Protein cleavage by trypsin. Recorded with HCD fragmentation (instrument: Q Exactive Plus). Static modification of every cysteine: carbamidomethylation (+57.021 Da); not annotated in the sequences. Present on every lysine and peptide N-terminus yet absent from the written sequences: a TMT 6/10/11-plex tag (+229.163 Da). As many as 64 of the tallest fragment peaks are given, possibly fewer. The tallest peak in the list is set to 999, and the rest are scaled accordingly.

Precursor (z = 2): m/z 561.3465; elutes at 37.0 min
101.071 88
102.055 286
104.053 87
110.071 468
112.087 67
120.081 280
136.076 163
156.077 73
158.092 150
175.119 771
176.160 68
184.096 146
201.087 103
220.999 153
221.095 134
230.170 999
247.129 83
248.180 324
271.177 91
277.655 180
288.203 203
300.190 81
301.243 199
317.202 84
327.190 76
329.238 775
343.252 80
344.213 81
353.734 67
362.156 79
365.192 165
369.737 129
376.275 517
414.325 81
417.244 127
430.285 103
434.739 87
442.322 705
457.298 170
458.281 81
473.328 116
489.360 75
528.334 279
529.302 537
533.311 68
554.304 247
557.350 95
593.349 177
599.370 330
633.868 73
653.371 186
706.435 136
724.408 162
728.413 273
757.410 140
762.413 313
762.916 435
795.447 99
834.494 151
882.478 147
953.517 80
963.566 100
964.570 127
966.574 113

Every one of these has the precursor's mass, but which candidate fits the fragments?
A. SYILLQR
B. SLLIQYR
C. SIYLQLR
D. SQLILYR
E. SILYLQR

C. Series b and y, matched ions: 4 for A, 3 for B, 7 for C, 2 for D and 4 for E.

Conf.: confident
Fragment ions:
ion	m/z
Q immonium	101.07
R-17 immonium	112.09
Y immonium	136.08
y1-17	158.09
y1	175.12
cleaved tag	230.17
y2-17	271.18
y2	288.20
b1	317.20
b2	430.29
b3	593.35
b4	706.44
b5	834.49